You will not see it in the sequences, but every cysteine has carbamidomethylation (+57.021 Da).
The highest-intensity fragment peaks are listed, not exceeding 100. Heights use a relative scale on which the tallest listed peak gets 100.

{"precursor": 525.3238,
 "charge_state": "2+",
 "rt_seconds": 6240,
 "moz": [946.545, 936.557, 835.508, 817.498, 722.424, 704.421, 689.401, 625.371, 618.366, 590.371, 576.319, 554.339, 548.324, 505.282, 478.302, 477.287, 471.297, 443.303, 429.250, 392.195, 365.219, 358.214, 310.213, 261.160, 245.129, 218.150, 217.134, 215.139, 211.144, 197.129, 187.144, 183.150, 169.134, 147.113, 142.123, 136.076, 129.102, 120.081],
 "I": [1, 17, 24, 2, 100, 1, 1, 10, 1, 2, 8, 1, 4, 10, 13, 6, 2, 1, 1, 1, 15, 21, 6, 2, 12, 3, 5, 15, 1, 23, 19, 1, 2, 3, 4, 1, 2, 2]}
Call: ITLPFLFAK (99%)
PTMs: none | Molecular formula: C54H84N10O11 | Calculated monoisotopic mass: 1048.6321 Da | Mass error: +0.9 ppm | Intensity explained: 92% | Bond coverage: 8 of 8 | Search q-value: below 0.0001 | Order not fixed by the main ion series: none
Peak identities:
120.081 immonium F
129.102 y1-H2O
147.113 y1
183.150 internal LP-CO
187.144 a2
197.129 b2-H2O
211.144 internal LP
215.139 b2
217.134 internal PF-CO
218.150 y2
245.129 internal PF
261.160 internal FL
310.213 b3-H2O
358.214 internal LPF
365.219 y3
471.297 internal LPFL
478.302 y4
505.282 internal PFLF
554.339 b5-H2O
576.319 internal PFLFA
625.371 y5
722.424 y6
835.508 y7
936.557 y8

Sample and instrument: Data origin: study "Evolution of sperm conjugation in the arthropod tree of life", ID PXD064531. Experimental condition: organism: Cuerna striata; material: spermatostyles (pooled from several males); extract: SDS-PAGE gel slice, in-gel tryptic digest; fraction: gel slice 2. Enzyme: trypsin. Spectra were acquired on Orbitrap Fusion Lumos.